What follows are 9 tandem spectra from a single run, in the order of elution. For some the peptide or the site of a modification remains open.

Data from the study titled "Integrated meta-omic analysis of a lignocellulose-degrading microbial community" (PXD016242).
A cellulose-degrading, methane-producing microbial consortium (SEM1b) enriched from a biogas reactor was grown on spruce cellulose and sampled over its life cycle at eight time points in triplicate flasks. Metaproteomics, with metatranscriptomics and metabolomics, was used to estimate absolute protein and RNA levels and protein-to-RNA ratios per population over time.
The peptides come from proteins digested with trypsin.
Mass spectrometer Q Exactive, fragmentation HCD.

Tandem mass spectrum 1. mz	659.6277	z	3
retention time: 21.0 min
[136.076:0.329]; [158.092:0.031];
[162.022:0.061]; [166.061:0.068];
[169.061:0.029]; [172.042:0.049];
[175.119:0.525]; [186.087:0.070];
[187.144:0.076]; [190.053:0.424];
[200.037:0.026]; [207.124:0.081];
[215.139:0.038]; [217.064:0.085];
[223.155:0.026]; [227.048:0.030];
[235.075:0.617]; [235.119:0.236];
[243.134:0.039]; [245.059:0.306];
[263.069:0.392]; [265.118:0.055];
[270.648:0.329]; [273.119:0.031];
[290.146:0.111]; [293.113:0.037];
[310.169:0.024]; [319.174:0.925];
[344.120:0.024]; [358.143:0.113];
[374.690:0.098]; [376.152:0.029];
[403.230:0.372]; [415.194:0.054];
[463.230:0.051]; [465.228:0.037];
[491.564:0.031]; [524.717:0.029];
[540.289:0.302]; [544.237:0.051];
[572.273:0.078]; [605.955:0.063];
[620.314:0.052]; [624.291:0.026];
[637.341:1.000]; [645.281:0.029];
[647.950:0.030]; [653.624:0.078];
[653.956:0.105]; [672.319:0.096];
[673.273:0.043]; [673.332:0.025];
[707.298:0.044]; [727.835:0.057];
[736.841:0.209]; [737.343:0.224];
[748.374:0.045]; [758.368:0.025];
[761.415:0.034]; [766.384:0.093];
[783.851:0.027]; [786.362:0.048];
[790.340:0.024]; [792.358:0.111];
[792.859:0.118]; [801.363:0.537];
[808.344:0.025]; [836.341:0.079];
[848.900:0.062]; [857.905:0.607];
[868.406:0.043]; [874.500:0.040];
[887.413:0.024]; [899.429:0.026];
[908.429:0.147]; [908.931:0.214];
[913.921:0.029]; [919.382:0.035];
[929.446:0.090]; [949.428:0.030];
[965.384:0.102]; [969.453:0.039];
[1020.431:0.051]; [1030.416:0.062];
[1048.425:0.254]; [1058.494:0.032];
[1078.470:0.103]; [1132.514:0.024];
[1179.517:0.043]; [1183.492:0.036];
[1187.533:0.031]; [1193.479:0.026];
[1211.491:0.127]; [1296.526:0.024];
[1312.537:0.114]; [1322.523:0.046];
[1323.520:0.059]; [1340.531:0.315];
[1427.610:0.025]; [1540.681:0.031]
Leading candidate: no peptide assigned
Measured neutral mass: 1975.861 Da

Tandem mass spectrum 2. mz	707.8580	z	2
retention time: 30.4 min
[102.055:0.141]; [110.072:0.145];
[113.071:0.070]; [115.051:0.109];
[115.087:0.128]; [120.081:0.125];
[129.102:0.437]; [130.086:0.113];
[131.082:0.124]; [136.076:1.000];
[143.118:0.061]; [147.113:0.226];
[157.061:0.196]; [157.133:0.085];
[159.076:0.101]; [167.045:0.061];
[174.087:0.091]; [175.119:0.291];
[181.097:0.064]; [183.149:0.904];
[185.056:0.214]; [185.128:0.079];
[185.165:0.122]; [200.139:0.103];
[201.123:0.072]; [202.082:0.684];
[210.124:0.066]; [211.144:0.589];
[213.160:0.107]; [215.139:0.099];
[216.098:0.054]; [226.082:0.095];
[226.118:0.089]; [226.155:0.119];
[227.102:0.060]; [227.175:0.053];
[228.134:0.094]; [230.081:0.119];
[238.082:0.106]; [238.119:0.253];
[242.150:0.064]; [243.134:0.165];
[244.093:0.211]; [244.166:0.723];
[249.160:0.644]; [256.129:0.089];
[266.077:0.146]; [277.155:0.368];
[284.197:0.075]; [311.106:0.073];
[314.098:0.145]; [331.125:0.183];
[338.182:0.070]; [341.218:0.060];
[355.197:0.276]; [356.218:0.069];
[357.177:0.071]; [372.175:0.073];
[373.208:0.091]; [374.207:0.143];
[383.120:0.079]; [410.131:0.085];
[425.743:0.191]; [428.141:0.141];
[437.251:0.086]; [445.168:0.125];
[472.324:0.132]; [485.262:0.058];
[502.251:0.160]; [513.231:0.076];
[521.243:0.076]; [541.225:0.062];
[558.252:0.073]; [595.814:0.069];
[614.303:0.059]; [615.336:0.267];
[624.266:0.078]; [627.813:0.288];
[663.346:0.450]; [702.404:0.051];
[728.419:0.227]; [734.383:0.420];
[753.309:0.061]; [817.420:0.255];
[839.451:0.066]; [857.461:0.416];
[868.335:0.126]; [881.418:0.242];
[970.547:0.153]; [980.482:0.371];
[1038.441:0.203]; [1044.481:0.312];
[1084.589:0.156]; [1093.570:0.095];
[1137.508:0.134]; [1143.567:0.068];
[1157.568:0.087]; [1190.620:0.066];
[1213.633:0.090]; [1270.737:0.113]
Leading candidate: GTPLYM(+15.99)APEVYR selected as M+2
P(correct): 90%
Monoisotopic mass: 1411.6806 Da
Bond coverage: 9 of 11
From protein: Serine/threonine protein kinase (Cthe_0634, A3DD40)
Measured neutral mass: 1413.701 Da (M+2 peak)
Fragment matches: Imm-E (102.055) | a2+ (131.082) | Imm-Y (136.076) | b2+ (159.076) | y1+ (175.119) | a3+ (228.134) | b3-H2O+ (238.119) | b3+ (256.129) | y2+ (338.182) | int PLY (374.207) | y3+ (437.251) | int PLYM(+15.99) (521.243) | y10-CH4SO++ (595.814) | y10++ (627.813) | y5+ (663.346) | y6+ (734.383) | y7-CH4SO+ (817.420) | y7+ (881.418) | y8-CH4SO+ (980.482) | y8+ (1044.481) | y9-CH4SO+ (1093.570) | y9+ (1157.568) | y10-CH4SO+ (1190.620)

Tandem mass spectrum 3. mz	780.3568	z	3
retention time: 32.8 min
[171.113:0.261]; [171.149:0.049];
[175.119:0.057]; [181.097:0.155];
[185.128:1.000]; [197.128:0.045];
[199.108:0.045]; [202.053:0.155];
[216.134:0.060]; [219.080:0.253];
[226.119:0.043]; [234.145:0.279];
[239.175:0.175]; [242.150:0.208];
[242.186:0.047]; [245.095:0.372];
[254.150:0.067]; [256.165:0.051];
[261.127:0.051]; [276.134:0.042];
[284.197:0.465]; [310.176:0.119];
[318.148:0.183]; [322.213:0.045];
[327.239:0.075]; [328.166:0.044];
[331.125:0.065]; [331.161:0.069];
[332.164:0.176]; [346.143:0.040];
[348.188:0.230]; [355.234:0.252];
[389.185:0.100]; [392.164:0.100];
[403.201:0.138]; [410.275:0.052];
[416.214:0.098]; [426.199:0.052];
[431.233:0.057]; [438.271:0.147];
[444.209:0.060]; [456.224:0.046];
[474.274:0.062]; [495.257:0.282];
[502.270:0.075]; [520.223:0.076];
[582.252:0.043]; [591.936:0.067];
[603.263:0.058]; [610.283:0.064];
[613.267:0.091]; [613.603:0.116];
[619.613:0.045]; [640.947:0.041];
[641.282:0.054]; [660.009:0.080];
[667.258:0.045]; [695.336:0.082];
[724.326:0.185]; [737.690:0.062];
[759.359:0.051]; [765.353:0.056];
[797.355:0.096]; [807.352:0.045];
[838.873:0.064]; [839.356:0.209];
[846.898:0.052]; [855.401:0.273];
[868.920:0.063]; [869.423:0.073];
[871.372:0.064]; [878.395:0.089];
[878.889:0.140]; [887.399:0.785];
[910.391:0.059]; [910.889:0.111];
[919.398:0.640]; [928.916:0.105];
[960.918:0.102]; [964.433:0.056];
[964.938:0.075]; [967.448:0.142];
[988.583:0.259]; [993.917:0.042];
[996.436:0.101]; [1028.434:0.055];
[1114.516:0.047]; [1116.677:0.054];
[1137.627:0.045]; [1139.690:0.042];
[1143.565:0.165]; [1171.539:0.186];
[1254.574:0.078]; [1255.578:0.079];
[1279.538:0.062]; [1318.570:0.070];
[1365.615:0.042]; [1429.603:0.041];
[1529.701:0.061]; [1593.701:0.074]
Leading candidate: LAVAMPM(+31.99)FQM(+15.99)GFKDNDFNSK
P(correct): 55%
Close rivals: LAVAM(+31.99)PMFQM(+15.99)GFKDNDFNSK - 35%
From protein: Peptidase M16 domain protein (Cthe_0985, A3DE38)
Measured neutral mass: 2338.049 Da
Fragment matches (first sequence): b2+ (185.128) | y2-H2O+ (216.134) | y2+ (234.145) | int AVA (242.150) | b3+ (284.197) | a4+ (327.239) | y3-NH3+ (331.161) | y3+ (348.188) | b4+ (355.234) | y4+ (495.257) | y5+ (610.283) | y6+ (724.326) | y13-CH4SO++ (765.353) | y13++ (797.355) | y7+ (839.356) | y8+ (967.448) | b17++ (996.436) | y17++ (1028.434) | y9+ (1114.516) | y10+ (1171.539) | y11-CH4SO+ (1254.574) | y11-CH4SO+ iso1 (1255.578) | y11+ (1318.570) | y12-NH3+ (1429.603) | y13-CH4SO+ (1529.701) | y13+ (1593.701)

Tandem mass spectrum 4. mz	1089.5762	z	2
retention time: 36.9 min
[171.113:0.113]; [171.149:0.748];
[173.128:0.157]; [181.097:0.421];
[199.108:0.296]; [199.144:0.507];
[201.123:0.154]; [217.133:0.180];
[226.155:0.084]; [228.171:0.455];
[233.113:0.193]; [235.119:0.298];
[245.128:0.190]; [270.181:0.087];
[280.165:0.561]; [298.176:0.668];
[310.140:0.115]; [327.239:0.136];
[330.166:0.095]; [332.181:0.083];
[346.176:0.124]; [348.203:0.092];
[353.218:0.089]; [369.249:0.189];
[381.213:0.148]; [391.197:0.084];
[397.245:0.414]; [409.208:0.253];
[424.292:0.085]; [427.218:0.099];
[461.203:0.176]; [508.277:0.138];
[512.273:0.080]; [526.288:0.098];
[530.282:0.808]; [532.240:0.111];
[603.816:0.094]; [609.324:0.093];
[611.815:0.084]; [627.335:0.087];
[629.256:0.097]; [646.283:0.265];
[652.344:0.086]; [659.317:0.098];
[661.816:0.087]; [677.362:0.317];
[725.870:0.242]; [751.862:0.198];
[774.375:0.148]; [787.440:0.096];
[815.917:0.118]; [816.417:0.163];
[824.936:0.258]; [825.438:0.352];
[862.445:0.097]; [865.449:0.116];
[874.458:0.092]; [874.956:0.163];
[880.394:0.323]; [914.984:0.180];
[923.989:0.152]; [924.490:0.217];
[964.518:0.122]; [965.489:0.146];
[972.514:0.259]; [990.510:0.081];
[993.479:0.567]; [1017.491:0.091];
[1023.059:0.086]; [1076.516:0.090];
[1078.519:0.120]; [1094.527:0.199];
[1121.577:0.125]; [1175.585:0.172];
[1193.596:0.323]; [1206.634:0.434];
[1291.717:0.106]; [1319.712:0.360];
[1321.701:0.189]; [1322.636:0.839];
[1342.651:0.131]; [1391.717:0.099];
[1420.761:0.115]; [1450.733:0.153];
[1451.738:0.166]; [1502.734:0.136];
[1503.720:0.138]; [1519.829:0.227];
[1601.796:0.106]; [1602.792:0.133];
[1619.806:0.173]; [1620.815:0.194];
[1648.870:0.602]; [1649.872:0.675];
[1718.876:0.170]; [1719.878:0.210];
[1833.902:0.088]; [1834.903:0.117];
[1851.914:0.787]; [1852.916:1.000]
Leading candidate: VVKPFTDANPHITVEPTVVD
P(correct): 99%
Monoisotopic mass: 2177.1368 Da
Bond coverage: 13 of 19
From protein: Extracellular solute-binding protein family 1 (Cthe_1020, A3DE73)
Measured neutral mass: 2177.138 Da
Fragment matches: a2+ (171.149) | b2+ (199.144) | y2+ (233.113) | int PTV-H2O (280.165) | int PTV (298.176) | b3+ (327.239) | int TVE (330.166) | y3+ (332.181) | int PFT (346.176) | int PHI (348.203) | int PTVV (397.245) | b4+ (424.292) | int TVEP (427.218) | int PFTD (461.203) | y5-H2O+ (512.273) | b10-H2O++ (526.288) | y5+ (530.282) | int PFTDA (532.240) | b11++ (603.816) | int PFTDAN (646.283) | int PHITVE (677.362) | b7+ (787.440) | b15++ (824.936) | b15++ iso1 (825.438) | b17-H2O++ (914.984) | b17++ (923.989) | b17++ iso1 (924.490) | b18-H2O++ (964.518) | b9+ (972.514) | y18++ (990.510) | b19++ (1023.059) | b11+ (1206.634) | a12+ (1291.717) | b12+ (1319.712) | y13+ (1391.717) | b13+ (1420.761) | b14+ (1519.829) | b15+ (1648.870) | b15+ iso1 (1649.872) | y17-H2O+ (1833.902) | y17-H2O+ iso1 (1834.903) | y17+ (1851.914) | y17+ iso1 (1852.916)

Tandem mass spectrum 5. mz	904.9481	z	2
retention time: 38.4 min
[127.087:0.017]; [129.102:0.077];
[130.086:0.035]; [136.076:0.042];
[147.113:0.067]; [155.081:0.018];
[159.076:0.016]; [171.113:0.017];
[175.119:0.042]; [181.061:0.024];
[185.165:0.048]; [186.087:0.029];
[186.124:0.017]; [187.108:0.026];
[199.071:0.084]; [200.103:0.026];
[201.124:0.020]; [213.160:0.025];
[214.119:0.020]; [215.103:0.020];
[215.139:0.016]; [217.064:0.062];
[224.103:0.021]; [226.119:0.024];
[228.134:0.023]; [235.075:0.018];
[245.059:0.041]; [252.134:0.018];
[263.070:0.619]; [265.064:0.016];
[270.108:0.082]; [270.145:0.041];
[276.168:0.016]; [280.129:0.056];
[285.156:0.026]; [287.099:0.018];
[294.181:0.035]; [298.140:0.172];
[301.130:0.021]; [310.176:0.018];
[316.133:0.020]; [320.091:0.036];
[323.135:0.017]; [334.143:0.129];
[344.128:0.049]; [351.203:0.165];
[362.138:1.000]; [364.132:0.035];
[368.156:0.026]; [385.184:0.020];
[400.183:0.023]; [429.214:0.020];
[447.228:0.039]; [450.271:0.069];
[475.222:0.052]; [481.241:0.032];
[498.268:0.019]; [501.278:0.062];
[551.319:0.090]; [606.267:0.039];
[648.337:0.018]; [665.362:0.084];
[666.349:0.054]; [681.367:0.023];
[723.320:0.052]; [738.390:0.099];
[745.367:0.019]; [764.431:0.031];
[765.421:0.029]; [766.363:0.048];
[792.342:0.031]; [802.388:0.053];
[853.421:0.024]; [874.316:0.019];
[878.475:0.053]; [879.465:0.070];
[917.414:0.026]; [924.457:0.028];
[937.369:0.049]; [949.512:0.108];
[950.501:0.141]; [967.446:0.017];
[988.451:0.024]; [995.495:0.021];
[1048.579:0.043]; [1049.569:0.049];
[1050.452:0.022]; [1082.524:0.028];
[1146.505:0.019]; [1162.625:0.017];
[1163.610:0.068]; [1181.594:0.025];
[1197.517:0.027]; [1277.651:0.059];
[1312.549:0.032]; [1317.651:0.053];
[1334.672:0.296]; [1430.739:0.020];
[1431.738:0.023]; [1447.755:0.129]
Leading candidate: M(+15.99)DVIGNN(+0.98)VANVNTVGFK
P(correct): 65%
Close rivals: M(+15.99)DVIGNNVAN(+0.98)VNTVGFK - 20%; M(+15.99)DVIGN(+0.98)NVANVNTVGFK - 10%
From protein: Flagellar hook protein FlgE (Cthe_0474, A3DCN3)
Measured neutral mass: 1807.882 Da
Fragment matches (first sequence): y1-H2O+ (129.102) | y1-NH3+ (130.086) | y1+ (147.113) | int IG (171.113) | int VI-CO (185.165) | int AN (186.087) | int NV-CO (186.124) | int DV-CO (187.108) | b2-CH4SO+ (199.071) | int TV (201.124) | int VI (213.160) | int NV (214.119) | int DV (215.103) | a2+ (235.075) | b2-H2O+ (245.059) | b2+ (263.070) | int IGN (285.156) | int GNN(+0.98) (287.099) | y2+ (294.181) | b3-CH4SO+ (298.140) | a3+ (334.143) | b3-H2O+ (344.128) | y3+ (351.203) | b3+ (362.138) | int IGNN(+0.98) (400.183) | a4+ (447.228) | y4+ (450.271) | b4+ (475.222) | y5+ (551.319) | y6-NH3+ (648.337) | y6+ (665.362) | y7+ (764.431) | y8+ (878.475) | y9+ (949.512) | y10+ (1048.579) | y11+ (1163.610) | y12+ (1277.651) | y13-NH3+ (1317.651) | y13+ (1334.672) | y14-NH3+ (1430.739) | y14-NH3+ iso1 (1431.738) | y14+ (1447.755)

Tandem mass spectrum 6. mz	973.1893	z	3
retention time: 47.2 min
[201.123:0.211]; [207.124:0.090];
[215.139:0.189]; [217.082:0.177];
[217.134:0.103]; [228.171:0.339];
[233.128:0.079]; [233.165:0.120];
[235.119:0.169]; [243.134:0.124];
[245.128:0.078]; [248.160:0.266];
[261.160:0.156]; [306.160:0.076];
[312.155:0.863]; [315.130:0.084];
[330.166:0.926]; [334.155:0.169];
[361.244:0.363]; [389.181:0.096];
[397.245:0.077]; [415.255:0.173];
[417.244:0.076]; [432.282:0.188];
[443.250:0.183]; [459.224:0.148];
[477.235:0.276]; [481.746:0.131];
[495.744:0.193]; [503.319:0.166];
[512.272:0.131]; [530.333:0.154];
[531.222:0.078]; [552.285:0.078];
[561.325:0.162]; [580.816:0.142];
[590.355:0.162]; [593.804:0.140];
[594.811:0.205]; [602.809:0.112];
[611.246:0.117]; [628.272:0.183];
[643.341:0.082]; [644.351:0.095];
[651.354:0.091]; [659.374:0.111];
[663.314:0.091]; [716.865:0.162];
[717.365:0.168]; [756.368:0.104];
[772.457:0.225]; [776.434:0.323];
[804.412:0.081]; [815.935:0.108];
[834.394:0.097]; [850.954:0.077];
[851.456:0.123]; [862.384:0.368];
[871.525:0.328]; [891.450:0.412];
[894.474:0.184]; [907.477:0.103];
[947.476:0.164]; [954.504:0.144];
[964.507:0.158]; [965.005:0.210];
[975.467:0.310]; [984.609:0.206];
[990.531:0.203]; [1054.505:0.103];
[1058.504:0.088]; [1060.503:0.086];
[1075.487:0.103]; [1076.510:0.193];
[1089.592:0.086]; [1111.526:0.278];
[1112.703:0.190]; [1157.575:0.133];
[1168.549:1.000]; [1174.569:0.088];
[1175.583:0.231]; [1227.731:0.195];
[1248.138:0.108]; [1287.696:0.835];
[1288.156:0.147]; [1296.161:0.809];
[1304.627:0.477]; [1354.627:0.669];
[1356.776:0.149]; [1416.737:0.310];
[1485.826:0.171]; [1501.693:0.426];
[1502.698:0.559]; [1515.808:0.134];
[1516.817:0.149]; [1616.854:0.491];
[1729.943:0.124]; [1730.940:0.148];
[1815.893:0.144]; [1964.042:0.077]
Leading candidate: VVKPFT(-18.01)DANPHITVEPTVVDWSAALTK
P(correct): 50%
Close rivals: VVKPFTD(-18.01)ANPHITVEPTVVDWSAALTK - 30%
From protein: Extracellular solute-binding protein family 1 (Cthe_1020, A3DE73)
Measured neutral mass: 2916.546 Da
Fragment matches (first sequence): y2+ (248.160) | int TVE-H2O (312.155) | int TVE (330.166) | y3+ (361.244) | int PTVV (397.245) | y4-NH3+ (415.255) | y4+ (432.282) | int ITVE (443.250) | y5+ (503.319) | int PTVVD (512.272) | y6+ (590.355) | b11++ (594.811) | int PFT(-18.01)DAN (628.272) | y12++ (644.351) | b12++ (651.354) | y7+ (776.434) | b15++ (815.935) | y8+ (891.450) | b9+ (954.504) | y9+ (990.531) | y10+ (1089.592) | y12+ (1287.696) | y24++ (1296.161) | y13+ (1416.737) | y14+ (1515.808) | y14+ iso1 (1516.817) | y15+ (1616.854) | y16+ (1729.943) | y16+ iso1 (1730.940) | y18+ (1964.042)

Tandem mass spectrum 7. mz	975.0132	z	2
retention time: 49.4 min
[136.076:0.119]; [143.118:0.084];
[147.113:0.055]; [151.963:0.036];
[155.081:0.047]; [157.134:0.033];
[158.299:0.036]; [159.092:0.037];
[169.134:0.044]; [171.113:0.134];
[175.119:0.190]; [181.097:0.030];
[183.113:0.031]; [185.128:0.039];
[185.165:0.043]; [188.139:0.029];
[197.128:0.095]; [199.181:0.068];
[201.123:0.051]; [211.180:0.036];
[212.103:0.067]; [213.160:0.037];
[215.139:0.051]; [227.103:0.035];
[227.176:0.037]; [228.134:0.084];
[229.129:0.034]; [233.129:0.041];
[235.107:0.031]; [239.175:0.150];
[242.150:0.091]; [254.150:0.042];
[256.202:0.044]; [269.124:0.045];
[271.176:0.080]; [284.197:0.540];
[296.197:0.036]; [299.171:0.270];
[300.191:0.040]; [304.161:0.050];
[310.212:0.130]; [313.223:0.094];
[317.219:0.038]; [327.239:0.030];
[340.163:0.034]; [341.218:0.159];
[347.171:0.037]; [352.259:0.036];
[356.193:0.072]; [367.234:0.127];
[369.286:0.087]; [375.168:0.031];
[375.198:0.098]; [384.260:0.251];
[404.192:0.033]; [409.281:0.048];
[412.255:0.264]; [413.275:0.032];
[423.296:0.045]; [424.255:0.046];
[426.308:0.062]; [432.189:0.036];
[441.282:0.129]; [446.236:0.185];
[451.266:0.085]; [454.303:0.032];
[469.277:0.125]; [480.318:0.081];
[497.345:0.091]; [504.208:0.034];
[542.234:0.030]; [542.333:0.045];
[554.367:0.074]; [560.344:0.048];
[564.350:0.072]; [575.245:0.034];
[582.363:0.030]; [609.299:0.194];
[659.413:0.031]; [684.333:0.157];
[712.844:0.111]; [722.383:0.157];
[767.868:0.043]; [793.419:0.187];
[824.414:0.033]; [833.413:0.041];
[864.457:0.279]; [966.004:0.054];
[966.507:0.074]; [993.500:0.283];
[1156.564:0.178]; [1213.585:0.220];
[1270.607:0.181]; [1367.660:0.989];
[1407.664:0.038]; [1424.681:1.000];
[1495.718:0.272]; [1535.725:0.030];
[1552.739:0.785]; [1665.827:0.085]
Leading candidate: LGIIGAGPGGYEAALYAAQ(+0.98)R
P(correct): 99%
Monoisotopic mass: 1948.0054 Da
Bond coverage: 18 of 19
From protein: Dihydrolipoyl dehydrogenase (lpdA, B5Y9P9)
Measured neutral mass: 1948.012 Da
Fragment matches: Imm-Y (136.076) | a2+ (143.118) | int GP (155.081) | int AL-CO (157.134) | b2+ (171.113) | y1+ (175.119) | int AL (185.128) | int II-CO (199.181) | int GPG (212.103) | int II (227.176) | int YA (235.107) | int IGA (242.150) | a3+ (256.202) | int GPGG (269.124) | b3+ (284.197) | int IGAG (299.171) | y2+ (304.161) | int GIIG (341.218) | int PGGY (375.168) | y3+ (375.198) | a5+ (426.308) | y4+ (446.236) | b5+ (454.303) | int PGGYE (504.208) | a7+ (554.367) | b7-H2O+ (564.350) | int PGGYEA (575.245) | b7+ (582.363) | y5+ (609.299) | y13++ (684.333) | y14++ (712.844) | y6+ (722.383) | y16-H2O++ (767.868) | y7+ (793.419) | y17-H2O++ (824.414) | y17++ (833.413) | y8+ (864.457) | p-H2O++ (966.004) | p-H2O++ iso1 (966.507) | y9+ (993.500) | y10+ (1156.564) | y11+ (1213.585) | y12+ (1270.607) | y13+ (1367.660) | y14-NH3+ (1407.664) | y14+ (1424.681) | y15+ (1495.718) | y16-NH3+ (1535.725) | y16+ (1552.739) | y17+ (1665.827)

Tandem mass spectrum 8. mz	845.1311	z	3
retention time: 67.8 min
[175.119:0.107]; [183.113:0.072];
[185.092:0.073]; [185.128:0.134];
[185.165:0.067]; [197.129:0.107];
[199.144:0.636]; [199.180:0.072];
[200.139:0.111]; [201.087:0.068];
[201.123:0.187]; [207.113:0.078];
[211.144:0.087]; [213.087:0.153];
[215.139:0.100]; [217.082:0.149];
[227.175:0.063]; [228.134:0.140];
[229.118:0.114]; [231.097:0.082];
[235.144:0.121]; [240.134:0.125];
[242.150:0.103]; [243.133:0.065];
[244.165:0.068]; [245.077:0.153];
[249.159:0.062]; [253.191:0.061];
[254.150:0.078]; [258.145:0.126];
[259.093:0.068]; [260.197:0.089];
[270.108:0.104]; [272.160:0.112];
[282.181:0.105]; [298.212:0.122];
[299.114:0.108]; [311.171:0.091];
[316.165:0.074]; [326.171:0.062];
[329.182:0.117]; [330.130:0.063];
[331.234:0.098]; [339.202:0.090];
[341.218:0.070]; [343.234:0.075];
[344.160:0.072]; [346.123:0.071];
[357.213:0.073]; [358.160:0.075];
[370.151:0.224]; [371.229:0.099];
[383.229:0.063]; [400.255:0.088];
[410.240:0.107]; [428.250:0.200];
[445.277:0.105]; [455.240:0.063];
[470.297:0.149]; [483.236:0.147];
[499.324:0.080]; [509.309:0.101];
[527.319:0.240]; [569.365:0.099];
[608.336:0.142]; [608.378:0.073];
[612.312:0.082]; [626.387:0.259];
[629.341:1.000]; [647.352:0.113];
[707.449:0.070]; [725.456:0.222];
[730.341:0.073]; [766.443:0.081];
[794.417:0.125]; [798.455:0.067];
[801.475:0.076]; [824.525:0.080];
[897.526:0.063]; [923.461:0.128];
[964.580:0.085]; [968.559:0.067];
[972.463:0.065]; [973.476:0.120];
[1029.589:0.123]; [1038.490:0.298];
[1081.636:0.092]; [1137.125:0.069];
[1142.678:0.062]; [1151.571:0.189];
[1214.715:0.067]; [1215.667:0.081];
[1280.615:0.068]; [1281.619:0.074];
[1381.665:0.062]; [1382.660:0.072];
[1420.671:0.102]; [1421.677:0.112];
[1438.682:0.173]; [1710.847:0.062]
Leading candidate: VVVTGLGVVSALGTEIDEFW(+15.99)NAIK
P(correct): 90%
Monoisotopic mass: 2532.3476 Da
Bond coverage: 17 of 23
From protein: 3-oxoacyl-[acyl-carrier-protein] synthase 2 (Cthe_0932, A3DDY7)
Measured neutral mass: 2532.371 Da
Fragment matches: b2+ (199.144) | int GLG (228.134) | int VTG-H2O (240.134) | int ALG (242.150) | int TGL-H2O (254.150) | int VTG (258.145) | y2+ (260.197) | int TGL (272.160) | b3+ (298.212) | int TGLG (329.182) | y3+ (331.234) | int VVTG (357.213) | int EID (358.160) | int VTGL (371.229) | y4-NH3+ (428.250) | y4+ (445.277) | b6+ (569.365) | b7-H2O+ (608.378) | b7+ (626.387) | y5+ (647.352) | b8-H2O+ (707.449) | b8+ (725.456) | y6+ (794.417) | b9+ (824.525) | y7+ (923.461) | b11-H2O+ (964.580) | y8+ (1038.490) | y9+ (1151.571) | y10+ (1280.615) | y10+ iso1 (1281.619) | y11+ (1381.665) | y11+ iso1 (1382.660) | y12-H2O+ (1420.671) | y12-H2O+ iso1 (1421.677) | y12+ (1438.682)

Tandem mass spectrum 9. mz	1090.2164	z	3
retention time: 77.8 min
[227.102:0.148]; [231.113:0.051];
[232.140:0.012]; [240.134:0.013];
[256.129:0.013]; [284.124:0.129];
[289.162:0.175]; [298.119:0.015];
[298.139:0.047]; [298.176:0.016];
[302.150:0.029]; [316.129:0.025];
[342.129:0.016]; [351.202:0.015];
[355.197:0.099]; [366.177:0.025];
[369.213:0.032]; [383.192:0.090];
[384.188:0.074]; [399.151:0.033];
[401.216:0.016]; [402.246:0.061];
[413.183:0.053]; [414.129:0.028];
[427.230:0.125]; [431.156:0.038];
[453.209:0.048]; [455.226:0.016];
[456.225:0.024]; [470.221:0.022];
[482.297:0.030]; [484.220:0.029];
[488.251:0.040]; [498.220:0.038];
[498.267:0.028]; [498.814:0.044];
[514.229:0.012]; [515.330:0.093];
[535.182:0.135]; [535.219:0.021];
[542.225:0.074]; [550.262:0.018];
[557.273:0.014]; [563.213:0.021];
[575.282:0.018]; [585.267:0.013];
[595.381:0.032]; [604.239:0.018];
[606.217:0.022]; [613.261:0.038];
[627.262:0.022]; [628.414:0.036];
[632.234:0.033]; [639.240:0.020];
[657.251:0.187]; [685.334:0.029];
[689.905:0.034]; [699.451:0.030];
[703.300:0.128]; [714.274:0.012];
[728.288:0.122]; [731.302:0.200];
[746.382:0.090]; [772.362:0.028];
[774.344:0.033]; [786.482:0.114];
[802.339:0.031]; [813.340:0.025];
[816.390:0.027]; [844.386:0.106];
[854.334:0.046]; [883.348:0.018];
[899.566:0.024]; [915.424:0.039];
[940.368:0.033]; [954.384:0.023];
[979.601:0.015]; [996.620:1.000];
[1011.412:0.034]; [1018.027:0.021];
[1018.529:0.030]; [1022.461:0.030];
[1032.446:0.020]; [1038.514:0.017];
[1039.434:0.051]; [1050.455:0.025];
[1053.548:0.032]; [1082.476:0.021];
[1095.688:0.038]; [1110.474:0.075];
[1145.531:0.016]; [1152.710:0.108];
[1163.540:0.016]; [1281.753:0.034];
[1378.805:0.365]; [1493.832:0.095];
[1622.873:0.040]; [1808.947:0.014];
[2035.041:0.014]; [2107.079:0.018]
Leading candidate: FTAPASQC(+47.98)PVIAPEWEDPEGVPISAILIGGR
P(correct): 90%
Monoisotopic mass: 3267.6122 Da
Bond coverage: 22 of 30
From protein: Phosphoenolpyruvate carboxykinase [GTP] (pckG, A3DJE3)
Measured neutral mass: 3267.627 Da
Fragment matches: int PE (227.102) | b2-H2O+ (231.113) | y2+ (232.140) | int APA (240.134) | int PAS (256.129) | int PEG (284.124) | y3+ (289.162) | int EW-H2O (298.119) | int APE (298.139) | int PIS (298.176) | b3-H2O+ (302.150) | int EW (316.129) | int EDP (342.129) | int PISA (369.213) | int PEGV (383.192) | int PASQ (384.188) | int DPEG (399.151) | y4+ (402.246) | int PEW (413.183) | int WED (431.156) | int PISAI (482.297) | int APEW (484.220) | b5+ (488.251) | y10++ (498.814) | y5+ (515.330) | int PASQC(+47.98) (535.182) | int PEWE (542.225) | b6-H2O+ (557.273) | b6+ (575.282) | int PISAIL (595.381) | y6+ (628.414) | int PASQC(+47.98)P (632.234) | int PEWED (657.251) | b7-H2O+ (685.334) | y14++ (689.905) | y7+ (699.451) | y8+ (786.482) | b8+ (854.334) | y9+ (899.566) | y10-NH3+ (979.601) | y10+ (996.620) | y19++ (1018.027) | y19++ iso1 (1018.529) | a10+ (1022.461) | b10-H2O+ (1032.446) | b10+ (1050.455) | y20++ (1053.548) | y11+ (1095.688) | b11-H2O+ (1145.531) | y12+ (1152.710) | b11+ (1163.540) | y13+ (1281.753) | y14+ (1378.805) | y15+ (1493.832) | y16+ (1622.873) | y17+ (1808.947) | y19+ (2035.041)